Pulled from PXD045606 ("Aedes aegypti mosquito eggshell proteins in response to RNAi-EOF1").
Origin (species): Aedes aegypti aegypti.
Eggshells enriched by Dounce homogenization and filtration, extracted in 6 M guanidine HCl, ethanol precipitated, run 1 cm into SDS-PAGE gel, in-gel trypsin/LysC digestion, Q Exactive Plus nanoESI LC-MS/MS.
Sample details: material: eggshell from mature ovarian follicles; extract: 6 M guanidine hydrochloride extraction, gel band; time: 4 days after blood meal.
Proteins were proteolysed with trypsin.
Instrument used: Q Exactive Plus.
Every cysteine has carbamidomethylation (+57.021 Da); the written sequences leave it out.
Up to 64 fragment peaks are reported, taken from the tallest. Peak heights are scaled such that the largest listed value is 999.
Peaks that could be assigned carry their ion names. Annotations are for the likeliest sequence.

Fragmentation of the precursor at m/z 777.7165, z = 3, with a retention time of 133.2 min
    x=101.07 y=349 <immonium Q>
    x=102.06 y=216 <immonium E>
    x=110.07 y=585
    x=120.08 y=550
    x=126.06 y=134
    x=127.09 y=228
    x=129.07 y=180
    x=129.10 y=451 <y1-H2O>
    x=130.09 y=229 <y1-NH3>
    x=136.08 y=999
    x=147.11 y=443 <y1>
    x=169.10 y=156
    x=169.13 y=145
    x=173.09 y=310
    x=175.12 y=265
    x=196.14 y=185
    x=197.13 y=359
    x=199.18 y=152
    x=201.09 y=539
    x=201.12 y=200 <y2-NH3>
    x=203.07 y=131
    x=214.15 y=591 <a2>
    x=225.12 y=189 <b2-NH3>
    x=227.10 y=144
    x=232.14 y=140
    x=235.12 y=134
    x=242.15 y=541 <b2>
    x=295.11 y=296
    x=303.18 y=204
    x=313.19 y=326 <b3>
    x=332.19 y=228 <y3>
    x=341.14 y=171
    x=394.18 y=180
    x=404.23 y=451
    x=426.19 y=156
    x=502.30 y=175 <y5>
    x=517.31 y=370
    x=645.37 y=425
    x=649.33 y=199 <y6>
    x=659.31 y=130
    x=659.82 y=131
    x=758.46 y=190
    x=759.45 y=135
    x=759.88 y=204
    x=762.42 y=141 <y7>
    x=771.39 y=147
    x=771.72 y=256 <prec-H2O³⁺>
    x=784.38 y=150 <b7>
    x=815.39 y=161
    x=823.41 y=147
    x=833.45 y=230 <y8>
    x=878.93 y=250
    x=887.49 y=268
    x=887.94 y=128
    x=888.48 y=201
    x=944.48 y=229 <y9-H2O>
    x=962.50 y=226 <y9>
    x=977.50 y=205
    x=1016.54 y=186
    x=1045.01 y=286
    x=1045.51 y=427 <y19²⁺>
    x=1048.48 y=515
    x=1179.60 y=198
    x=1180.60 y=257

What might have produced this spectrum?
IQAIENDLDQTQEALM[+15.9949]AVNAK - 90%